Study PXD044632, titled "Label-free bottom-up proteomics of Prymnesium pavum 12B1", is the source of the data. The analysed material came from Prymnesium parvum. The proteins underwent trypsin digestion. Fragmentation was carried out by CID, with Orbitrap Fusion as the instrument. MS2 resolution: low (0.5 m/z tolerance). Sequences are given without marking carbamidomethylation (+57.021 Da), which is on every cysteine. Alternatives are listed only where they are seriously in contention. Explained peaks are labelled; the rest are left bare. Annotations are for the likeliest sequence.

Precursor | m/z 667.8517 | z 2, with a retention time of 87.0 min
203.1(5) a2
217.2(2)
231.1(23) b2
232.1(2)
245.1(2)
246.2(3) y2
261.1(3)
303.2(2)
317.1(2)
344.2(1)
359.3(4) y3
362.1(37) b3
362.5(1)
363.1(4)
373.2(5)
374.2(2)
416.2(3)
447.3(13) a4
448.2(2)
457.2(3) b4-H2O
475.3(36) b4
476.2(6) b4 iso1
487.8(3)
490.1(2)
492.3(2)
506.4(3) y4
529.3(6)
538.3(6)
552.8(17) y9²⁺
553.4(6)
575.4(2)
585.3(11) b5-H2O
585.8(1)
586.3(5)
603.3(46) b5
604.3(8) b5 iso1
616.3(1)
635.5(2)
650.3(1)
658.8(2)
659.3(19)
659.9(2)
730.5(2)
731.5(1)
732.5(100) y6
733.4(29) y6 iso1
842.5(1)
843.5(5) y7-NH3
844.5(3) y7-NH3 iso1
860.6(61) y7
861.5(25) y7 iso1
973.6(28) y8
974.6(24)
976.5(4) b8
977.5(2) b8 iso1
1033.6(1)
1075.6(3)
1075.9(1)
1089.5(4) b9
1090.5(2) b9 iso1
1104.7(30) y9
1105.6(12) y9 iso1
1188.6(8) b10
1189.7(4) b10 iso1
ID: TEMIQPEFIVK - almost certain
Chemical formula: C61H99N13O18S; Calculated monoisotopic mass: 1333.6952 Da; Precursor error: -4.7 ppm; Backbone bonds with an ion: 8 of 10; Species: Prymnesium parvum; Measured neutral mass: 1333.689 Da; Residues whose order the peaks leave open: T1-E2, P6-E7